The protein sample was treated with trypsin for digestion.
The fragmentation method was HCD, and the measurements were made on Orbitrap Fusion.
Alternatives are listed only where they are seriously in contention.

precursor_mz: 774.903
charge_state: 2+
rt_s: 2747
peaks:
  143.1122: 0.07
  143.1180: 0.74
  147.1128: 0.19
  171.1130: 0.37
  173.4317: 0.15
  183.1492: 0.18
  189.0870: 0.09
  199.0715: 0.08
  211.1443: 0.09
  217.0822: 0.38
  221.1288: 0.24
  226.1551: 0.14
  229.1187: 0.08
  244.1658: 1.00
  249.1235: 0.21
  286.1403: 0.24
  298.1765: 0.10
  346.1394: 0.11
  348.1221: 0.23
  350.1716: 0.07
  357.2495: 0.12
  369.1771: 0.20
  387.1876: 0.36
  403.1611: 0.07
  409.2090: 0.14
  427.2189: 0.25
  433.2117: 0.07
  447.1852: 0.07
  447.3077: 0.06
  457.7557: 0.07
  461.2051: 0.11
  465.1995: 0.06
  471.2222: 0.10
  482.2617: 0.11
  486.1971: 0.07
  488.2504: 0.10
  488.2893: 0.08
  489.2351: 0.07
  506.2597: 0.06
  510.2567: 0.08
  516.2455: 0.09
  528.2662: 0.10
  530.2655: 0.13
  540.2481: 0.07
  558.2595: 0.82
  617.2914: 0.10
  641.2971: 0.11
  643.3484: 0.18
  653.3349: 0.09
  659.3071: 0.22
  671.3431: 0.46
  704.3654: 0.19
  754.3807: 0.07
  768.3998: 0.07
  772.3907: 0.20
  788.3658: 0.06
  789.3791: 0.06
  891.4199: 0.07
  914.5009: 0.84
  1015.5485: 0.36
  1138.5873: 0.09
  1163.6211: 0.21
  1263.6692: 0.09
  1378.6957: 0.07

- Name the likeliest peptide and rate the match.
  GLDTFTPISEMIPK
Certainty: 99%

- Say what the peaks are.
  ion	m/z
y1	147.1128
y2	244.1658
y3	357.2495
y4	488.2893
y6	704.3654
y8	914.5009
y8(2+)	457.7557
y9	1015.5485
y11	1263.6692
y12	1378.6957
b2	171.1130
b3	286.1403
b4	387.1876
y2-18	226.1551
b4-18	369.1771
b5-18	516.2455
b6-18	617.2914
a2	143.1180
PI-28 internal	183.1492
DT-28 internal	189.0870
DT-18 internal	199.0715
PI internal	211.1443
DT internal	217.0822
TF-28 internal	221.1288
LD internal	229.1187
TF internal	249.1235
PIS internal	298.1765
SEM internal	348.1221
TFT internal	350.1716
PISE internal	427.2189
ISEM internal	461.2051
DTFT internal	465.1995
PISEM internal	558.2595
PISEMI internal	671.3431

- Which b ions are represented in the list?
  b2, b3 and b4.

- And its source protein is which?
  Fumarylacetoacetase-like C-terminal domain-containing protein (BVRB_7g177710, A0A0J8B7I9, Beta vulgaris), residues 112 to 125.

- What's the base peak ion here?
  m/z 244.1658, ion y2, the last 2 residues (PK), charge 1+.

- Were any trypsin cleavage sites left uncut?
  None were missed.